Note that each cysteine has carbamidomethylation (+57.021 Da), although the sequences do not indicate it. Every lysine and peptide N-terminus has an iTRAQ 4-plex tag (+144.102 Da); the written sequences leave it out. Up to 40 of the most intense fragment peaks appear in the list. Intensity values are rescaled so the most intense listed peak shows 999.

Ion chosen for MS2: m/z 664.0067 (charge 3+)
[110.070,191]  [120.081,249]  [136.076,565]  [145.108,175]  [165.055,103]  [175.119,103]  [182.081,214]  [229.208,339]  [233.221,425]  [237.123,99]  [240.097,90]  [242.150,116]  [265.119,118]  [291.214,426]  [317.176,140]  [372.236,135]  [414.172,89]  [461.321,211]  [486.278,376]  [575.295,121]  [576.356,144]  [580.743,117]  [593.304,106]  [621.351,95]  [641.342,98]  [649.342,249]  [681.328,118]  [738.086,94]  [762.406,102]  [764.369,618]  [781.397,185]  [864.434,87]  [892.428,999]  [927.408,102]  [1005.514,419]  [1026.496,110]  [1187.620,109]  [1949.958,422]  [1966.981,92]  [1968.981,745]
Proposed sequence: VQNYDQLVTYLQQAY - 99%
Share of listed intensity explained: 43%; Bonds covered: 7 of 14; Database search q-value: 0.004; Observed mass: 1988.998 Da; Specificity: one end was not made by the enzyme; Residues the ladder does not order: V1-Q2, V8-A14
Ion assignments: immonium Y = 136.08; cleaved tag = 145.11; y1+ = 182.08; b2+ = 372.24; b3+ = 486.28; a4+ = 621.35; b4+ = 649.34; b5+ = 764.37; a6+ = 864.43; b6+ = 892.43; b7+ = 1005.51; b9-H2O+ = 1187.62

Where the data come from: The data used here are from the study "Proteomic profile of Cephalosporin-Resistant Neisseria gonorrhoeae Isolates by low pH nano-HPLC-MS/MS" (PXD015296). Derived from Neisseria gonorrhoeae. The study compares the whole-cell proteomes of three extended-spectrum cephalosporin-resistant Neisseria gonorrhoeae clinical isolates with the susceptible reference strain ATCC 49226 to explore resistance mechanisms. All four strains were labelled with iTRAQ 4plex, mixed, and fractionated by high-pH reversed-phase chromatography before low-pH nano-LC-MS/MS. Conditions of this sample: material: cells; medium: GC agar; time: 20 h growth; extract: whole-cell lysate, tryptic peptides; itraq channels: reference strain ATCC 49226 (114) and three cephalosporin-resistant clinical isolates (115, 116, 117). The digest was prepared with trypsin. Source instrument: Q Exactive.